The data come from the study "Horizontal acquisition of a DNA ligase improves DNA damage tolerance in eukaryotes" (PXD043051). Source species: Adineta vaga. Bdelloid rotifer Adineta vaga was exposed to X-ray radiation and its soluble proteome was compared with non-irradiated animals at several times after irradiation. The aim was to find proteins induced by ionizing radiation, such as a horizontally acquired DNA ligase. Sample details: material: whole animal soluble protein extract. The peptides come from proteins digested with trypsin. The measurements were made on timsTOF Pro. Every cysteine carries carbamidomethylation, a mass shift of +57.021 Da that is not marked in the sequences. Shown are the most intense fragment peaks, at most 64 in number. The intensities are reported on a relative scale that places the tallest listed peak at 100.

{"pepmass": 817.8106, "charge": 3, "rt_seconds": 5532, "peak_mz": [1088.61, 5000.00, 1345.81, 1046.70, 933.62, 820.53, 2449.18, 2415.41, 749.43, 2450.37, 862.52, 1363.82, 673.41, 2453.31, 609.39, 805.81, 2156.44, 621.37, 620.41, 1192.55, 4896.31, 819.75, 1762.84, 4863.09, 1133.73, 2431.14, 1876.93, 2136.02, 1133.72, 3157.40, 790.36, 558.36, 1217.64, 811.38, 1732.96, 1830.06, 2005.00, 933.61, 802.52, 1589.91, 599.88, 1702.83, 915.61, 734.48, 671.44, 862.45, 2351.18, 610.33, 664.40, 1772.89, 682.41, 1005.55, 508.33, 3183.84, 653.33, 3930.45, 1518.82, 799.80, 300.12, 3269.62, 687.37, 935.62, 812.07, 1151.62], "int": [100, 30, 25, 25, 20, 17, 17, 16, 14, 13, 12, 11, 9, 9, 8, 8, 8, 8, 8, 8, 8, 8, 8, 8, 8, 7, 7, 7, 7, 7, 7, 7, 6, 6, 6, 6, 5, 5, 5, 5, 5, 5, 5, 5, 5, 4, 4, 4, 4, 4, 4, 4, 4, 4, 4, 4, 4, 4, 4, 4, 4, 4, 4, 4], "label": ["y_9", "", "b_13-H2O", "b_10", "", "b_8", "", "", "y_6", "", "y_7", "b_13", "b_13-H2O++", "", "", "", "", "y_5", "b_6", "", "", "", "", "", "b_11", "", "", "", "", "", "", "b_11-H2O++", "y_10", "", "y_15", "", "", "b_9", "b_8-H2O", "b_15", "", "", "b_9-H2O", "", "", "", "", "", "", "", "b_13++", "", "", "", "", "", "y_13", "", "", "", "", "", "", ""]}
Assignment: KLAPPLVTLLSTEPEIQYVALR - 0.99
Elemental formula: C114H191N27O32
Theoretical neutral mass: 2450.4148 Da
Cleavages seen: 11 of 21
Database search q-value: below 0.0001
Observed mass: 2450.410 Da